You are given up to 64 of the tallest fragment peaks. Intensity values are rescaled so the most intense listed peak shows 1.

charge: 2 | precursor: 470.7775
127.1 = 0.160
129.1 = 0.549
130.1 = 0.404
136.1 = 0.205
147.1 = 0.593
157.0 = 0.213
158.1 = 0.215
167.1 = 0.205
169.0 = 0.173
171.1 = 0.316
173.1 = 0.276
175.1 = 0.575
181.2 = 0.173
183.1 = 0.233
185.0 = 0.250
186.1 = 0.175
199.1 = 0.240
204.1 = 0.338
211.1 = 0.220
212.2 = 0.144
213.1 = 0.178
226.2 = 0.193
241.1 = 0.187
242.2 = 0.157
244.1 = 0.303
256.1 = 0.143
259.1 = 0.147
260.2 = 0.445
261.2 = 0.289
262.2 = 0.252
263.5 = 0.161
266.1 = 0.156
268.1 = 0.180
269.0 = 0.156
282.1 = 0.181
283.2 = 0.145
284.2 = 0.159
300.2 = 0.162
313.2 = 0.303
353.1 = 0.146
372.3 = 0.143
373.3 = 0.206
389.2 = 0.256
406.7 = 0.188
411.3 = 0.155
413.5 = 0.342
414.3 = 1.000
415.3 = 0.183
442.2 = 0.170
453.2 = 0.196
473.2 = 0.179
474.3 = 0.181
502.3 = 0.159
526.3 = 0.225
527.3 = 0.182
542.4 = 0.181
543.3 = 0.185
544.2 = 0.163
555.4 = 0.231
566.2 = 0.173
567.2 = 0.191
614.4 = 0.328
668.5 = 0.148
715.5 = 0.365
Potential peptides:
1. AGPTSLPLGK [0.90]
2. IVGGAEPK(+42.01)K [0.05]
Monoisotopic mass: 939.5389 Da; Error: +1.6 ppm; Explained intensity: 24%; Cleavages seen: 6 of 9; Observed mass: 939.540 Da; Residues the ladder does not order: A1-G2, S5-L6, P7-L8
Fragment ions for the leading candidate:
* 414.3 = y4
* 147.1 = y1
* 129.1 = b2
* 715.5 = y7
* 204.1 = y2
* 614.4 = y6
* 226.2 = b3
* 415.3 = y4 isotope
* 527.3 = y5 or b6

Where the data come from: The sample comes from Mus musculus. Instrument used: Orbitrap Fusion Lumos. Fragment tolerance: 0.5 m/z.